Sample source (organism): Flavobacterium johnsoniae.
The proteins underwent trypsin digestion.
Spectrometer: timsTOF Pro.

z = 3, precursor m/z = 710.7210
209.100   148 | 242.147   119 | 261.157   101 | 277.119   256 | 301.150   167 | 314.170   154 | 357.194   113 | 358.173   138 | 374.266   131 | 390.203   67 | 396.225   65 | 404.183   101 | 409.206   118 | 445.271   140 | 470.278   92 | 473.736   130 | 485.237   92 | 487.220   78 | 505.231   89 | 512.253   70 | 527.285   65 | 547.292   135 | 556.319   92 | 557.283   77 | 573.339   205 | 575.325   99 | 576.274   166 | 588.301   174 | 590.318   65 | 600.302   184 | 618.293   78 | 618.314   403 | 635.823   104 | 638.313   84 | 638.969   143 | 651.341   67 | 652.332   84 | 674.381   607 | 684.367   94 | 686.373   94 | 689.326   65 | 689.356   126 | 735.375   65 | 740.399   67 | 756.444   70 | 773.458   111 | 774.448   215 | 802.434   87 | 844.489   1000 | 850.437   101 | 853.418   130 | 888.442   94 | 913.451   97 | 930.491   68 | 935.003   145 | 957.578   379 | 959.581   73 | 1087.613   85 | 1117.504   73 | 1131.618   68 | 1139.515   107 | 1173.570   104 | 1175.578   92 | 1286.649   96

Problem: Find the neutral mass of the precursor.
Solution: Using (m/z − 1.00728) × 3, the mass is 2129.141 Da.

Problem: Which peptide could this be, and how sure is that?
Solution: EVFEIALQNEIAVTQAINK - 99%

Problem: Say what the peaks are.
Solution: 261.157 is y2; 277.119 is int(FE); 301.150 is int(TQA); 314.170 is int(EIA); 358.173 is b3-H2O; 390.203 is int(FEI); 445.271 is y4; 470.278 is y9-H2O 2+; 485.237 is int(LQNE); 487.220 is b4-H2O; 505.231 is b4; 556.319 is y5-NH3; 573.339 is y5; 590.318 is a5; 600.302 is b5-H2O; 618.314 is b5; 674.381 is y6; 689.356 is b6; 773.458 is y7; 802.434 is b7; 844.489 is y8; 913.451 is b8-NH3; 930.491 is b8; 957.578 is y9; 1173.570 is b10; 1286.649 is b11

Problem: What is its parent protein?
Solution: Ferritin (Fjoh_0690, A5FM49), residues 94 to 112.

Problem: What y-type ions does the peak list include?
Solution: y2, y4, y5, y6, y7, y8 and y9.

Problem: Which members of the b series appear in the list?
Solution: b4, b5, b6, b7, b8, b10 and b11.